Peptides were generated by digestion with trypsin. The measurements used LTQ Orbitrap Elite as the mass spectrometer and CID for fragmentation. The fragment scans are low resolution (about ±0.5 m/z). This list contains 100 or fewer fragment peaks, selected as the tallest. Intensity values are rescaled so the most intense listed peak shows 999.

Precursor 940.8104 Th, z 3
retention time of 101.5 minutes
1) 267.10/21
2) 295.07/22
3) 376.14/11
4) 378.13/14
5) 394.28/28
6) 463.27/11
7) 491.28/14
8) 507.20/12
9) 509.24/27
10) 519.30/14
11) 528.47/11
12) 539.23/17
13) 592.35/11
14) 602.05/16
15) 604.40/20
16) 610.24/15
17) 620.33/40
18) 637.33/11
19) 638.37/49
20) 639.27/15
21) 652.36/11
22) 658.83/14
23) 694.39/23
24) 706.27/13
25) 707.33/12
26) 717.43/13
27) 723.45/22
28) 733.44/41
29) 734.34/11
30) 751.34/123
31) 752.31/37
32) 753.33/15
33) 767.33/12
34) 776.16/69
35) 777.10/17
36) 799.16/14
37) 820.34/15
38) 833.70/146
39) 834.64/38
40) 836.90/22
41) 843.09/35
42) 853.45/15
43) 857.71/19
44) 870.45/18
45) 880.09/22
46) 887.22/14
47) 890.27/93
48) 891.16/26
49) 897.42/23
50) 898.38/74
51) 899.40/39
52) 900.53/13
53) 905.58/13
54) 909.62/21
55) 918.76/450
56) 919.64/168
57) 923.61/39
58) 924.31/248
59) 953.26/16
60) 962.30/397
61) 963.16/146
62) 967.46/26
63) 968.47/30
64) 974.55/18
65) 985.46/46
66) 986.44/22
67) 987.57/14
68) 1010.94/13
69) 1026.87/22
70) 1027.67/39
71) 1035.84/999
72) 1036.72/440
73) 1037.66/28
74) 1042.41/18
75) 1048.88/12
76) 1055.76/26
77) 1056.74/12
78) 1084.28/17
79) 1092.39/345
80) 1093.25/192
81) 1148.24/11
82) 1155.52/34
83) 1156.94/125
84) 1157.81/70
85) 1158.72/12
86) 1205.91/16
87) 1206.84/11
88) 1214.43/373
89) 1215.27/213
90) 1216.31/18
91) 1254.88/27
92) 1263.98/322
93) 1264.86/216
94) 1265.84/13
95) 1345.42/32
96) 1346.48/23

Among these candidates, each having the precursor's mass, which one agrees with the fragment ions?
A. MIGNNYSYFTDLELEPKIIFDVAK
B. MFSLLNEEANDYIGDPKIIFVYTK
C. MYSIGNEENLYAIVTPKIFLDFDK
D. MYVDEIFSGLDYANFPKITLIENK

D, sequence MYVDEIFSGLDYANFPKITLIENK. The matched b and y ions number 2 for A, 7 for B, 9 for C and 27 for D.

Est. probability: 99%
Annotation: 1055.76: y9, 694.39: y12^2+, 776.16: y13^2+, 833.70: y14^2+, 890.27: y15^2+, 918.76: y16^2+, 962.30: y17^2+, 1035.84: y18^2+, 1092.39: y19^2+, 1156.94: y20^2+, 1214.43: y21^2+, 1263.98: y22^2+, 1345.42: y23^2+, 295.07: b2, 394.28: b3, 509.24: b4, 638.37: b5, 751.34: b6, 898.38: b7, 985.46: b8, 1155.52: b10, 909.62: y16-H2O^2+, 620.33: b5-H2O, 733.44: b6-H2O, 967.46: b8-H2O, 267.10: a2, 639.27: b5 isotope, 734.34: b6-H2O isotope, 752.31: b6 isotope, 899.40: b7 isotope, 986.44: b8 isotope, 1056.74: y9 isotope